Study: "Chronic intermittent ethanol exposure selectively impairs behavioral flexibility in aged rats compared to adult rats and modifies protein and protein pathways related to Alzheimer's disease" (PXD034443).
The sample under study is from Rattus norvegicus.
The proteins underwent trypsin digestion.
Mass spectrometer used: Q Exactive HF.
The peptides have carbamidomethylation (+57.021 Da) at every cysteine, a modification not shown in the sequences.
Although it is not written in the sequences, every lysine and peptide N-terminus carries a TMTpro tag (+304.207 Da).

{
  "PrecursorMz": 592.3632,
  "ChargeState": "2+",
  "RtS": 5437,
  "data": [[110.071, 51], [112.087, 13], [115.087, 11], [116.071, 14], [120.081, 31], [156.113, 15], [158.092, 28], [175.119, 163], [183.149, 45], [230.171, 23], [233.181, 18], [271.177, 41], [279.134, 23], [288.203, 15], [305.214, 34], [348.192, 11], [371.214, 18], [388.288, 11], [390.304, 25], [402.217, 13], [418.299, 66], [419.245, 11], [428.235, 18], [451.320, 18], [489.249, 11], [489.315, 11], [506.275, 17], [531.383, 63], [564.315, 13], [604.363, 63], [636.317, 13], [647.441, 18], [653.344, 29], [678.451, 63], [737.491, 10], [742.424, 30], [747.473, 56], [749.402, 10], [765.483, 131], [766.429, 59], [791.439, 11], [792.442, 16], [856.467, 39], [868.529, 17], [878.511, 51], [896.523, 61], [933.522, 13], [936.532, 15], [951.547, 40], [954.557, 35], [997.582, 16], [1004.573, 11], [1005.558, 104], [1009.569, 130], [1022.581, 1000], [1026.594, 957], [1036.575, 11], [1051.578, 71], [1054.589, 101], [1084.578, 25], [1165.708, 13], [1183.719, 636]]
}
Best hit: LLFSMLR
ID confidence: 99%
Formula: C49[13C]7H95N11[15N]2O12S; Theoretical neutral mass: 1182.7119 Da; Intensity explained: 36%; Bond coverage: 6 of 6; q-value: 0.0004; Protein: Neurobeachin (Nbea, A0A8I6AP41); Protein positions: 189-195; Protein's organism: Rattus norvegicus; Order not fixed by the main ion series: none
Ions assigned: 112.087 immonium R-NH3, 120.081 immonium F, 158.092 y1-NH3+, 175.119 y1+, 271.177 y2-NH3+, 288.203 y2+, 305.214 intact tag, 348.192 int. LFS, 390.304 a1+, 402.217 y3-NH3+, 418.299 b1+, 419.245 y3+, 489.249 y4-NH3+, 506.275 y4+, 531.383 b2+, 636.317 y5-NH3+, 653.344 y5+, 678.451 b3+, 737.491 a4+, 747.473 b4-H2O+, 749.402 y6-NH3+, 765.483 b4+, 766.429 y6+, 868.529 a5+, 878.511 b5-H2O+, 896.523 b5+, 1183.719 precursor+